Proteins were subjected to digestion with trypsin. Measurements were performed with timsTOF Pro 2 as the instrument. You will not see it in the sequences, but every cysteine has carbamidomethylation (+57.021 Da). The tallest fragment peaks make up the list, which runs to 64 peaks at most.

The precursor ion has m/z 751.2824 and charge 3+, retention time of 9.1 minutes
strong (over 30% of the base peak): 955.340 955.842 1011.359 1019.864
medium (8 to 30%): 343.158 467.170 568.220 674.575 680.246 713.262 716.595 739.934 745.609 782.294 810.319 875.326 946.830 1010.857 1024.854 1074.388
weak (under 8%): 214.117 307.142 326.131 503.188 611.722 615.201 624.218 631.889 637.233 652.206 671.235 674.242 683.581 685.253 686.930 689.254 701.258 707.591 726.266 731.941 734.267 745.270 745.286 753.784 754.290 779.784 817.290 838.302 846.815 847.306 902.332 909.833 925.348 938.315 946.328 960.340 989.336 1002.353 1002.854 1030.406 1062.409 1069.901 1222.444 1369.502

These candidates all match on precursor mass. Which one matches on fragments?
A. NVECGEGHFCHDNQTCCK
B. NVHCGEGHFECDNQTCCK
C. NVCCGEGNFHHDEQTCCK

NVECGEGHFCHDNQTCCK, choice A. b and y ion matches: 21 for A, 8 for B and 5 for C.

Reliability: secure
Assignments:
ion	m/z
b(2)+	214.117
y(2)+	307.142
b(3)-NH3+	326.131
b(3)+	343.158
y(3)+	467.170
b(4)+	503.188
y(4)+	568.220
y(9)++	611.722
y(15)+++	637.233
y(16)+++	680.246
y(10)++	685.253
b(6)+	689.254
y(17)+++	713.262
y(11)-NH3++	745.270
prec-NH3+++	745.609
y(11)++	753.784
y(11)++ isotope	754.290
y(12)++	782.294
y(6)+	810.319
y(13)-NH3++	838.302
y(13)++	846.815
y(14)++	875.326
y(7)+	925.348
y(15)-H2O++	946.328
y(15)-NH3++	946.830
y(15)++	955.340
y(15)++ isotope	955.842
y(16)-H2O++	1010.857
y(16)-NH3++	1011.359
y(16)++	1019.864
b(9)+	1030.406
y(8)+	1062.409
y(9)+	1222.444
y(10)+	1369.502